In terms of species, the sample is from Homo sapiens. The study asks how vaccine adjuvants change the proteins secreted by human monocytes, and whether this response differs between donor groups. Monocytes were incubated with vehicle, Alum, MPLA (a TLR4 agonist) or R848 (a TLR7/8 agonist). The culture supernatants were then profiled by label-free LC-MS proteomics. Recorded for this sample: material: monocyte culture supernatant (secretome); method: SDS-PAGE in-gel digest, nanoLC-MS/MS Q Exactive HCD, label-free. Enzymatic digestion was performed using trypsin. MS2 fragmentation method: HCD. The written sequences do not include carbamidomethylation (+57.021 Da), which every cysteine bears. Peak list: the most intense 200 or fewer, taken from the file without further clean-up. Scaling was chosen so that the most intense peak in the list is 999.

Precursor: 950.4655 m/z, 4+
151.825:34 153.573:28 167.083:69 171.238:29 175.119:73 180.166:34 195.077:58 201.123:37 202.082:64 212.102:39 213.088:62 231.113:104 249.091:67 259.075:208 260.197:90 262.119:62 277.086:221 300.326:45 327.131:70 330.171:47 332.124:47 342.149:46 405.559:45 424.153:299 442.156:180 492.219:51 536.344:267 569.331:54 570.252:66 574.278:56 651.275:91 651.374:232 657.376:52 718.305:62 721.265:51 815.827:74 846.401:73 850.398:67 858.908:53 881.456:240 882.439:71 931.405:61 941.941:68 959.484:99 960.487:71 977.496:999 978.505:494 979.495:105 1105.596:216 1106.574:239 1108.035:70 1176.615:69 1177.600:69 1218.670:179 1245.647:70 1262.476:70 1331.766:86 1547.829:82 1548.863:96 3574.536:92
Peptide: M(+15.99)EFNLSNSEEIHSDFQTLISEILKPNDDYLLK 90%
PTMs: oxidation on M1; Formula: C168H260N40O58S; Theoretical neutral mass: 3797.8346 Da; Intensity explained: 64%; Bonds covered: 12 of 31; Protein: Serpin B10 (SERPINB10, P48595); Taxon: Homo sapiens; Precursor neutral mass: 3797.833 Da
Explained peaks: 977.50 y8, 978.51 y8 isotope, 424.15 b3, 536.34 y4, 651.37 y5, 277.09 b2, 1105.60 y9, 259.08 b2-H2O, 442.16 internal PNDD, 1218.67 y10, 959.48 y8-H2O, 651.28 b5, 260.20 y2, 1331.77 y11, 1547.83 y13, 960.49 y8-H2O isotope, 327.13 internal PND, 1176.62 y20 2+, 249.09 a2, 202.08 internal SN, 718.31 internal PNDDYL, 213.09 b2-CH4SO, 262.12 internal FN, 657.38 y11-H2O 2+, 212.10 internal PN, 201.12 internal LS